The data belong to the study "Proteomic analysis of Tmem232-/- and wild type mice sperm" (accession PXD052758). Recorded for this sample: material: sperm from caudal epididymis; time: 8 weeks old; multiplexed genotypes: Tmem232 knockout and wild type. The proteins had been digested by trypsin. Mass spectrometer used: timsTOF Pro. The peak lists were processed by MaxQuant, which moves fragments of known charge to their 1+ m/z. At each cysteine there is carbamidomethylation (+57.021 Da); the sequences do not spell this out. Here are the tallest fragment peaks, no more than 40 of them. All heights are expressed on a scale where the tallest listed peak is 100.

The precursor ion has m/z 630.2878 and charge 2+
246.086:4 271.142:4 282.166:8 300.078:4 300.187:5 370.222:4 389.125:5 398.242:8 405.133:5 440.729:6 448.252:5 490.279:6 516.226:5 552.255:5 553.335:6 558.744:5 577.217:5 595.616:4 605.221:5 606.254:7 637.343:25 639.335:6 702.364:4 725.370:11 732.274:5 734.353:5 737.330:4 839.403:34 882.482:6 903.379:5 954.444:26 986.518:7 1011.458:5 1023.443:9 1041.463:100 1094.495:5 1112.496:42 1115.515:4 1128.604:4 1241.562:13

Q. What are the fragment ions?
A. 490.279 is y4, 637.343 is y5, 839.403 is y7, 1041.463 is y9, 1112.496 is y10, 1023.443 is y9-H2O, 1094.495 is y10-H2O, 605.221 is b6-H2O

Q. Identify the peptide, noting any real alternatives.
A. FASDDSFAMIR
Certainty: confident, 99%

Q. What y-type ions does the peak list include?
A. y4, y5, y7, y9 and y10.

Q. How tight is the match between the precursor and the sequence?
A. Since the calculated m/z is 630.2899, the error works out to -3.3 ppm.

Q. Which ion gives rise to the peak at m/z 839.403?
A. For m/z 839.403, the assignment is y7: the last 7 residues (DSFAMIR), charge 1+.